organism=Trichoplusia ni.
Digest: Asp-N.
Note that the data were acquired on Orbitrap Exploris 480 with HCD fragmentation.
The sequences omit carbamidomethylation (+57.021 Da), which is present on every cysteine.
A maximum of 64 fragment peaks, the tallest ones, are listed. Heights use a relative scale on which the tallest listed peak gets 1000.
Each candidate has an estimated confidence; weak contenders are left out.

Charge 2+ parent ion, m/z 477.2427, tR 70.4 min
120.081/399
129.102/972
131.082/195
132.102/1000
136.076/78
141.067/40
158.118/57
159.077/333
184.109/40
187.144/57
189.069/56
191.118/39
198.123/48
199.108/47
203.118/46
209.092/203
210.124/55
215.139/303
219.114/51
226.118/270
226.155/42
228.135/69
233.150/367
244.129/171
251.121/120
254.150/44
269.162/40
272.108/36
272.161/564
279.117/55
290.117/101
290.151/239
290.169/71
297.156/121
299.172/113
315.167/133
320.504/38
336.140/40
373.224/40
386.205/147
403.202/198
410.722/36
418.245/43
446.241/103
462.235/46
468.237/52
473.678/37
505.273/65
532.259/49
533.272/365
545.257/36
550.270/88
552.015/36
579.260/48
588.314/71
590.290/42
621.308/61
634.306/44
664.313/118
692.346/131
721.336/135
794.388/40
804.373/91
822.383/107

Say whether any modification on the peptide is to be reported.
The answer is no.

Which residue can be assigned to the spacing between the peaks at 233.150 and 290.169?
Here the gap is 57.019, a match for glycine (G) with its residue mass of 57.021.

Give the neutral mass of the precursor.
In daltons, 952.471, from (m/z − 1.00728) × 2.

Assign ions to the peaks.
132.102 y1 +L, 233.150 y2 +T, 290.169 y3 +G, 244.129 b2 +DK, 315.167 b3 +A, 386.205 b4 +A, 533.272 b5 +F, 664.313 b6 +M, 721.336 b7 +G, 822.383 b8 +T, 215.139 y2-18, 272.161 y3-18, 403.202 y4-18, 550.270 y5-18, 621.308 y6-18, 692.346 y7-18, 410.722 y8-18(2+), 226.118 b2-18, 297.156 b3-18, 804.373 b8-18, 794.388 a8, 468.237 parent-18(2+), 131.082 GT-28 internal, 141.067 GT-18 internal, 159.077 GT internal, 189.069 MG internal, 191.118 AF-28 internal, 219.114 AF internal, 251.121 FM-28 internal, 272.108 MGT-18 internal, 279.117 FM internal, 290.117 MGT internal, 290.151 AAF internal, 336.140 FMG internal, 418.245 KAAF internal, 120.081 imm(F)

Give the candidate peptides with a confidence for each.
1) DKAAFMGTL (prob. 99%)

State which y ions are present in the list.
y1, y2 and y3.

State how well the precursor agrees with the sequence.
The calculated m/z is 477.2417, so the error is +2.1 ppm.

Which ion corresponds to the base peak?
The identity of the m/z 132.102 peak is y1: the last residue (L), charge 1+.

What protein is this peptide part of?
60S ribosomal protein L3 (LOC113506956, A0A7E5WYP5), residues 384 to 392.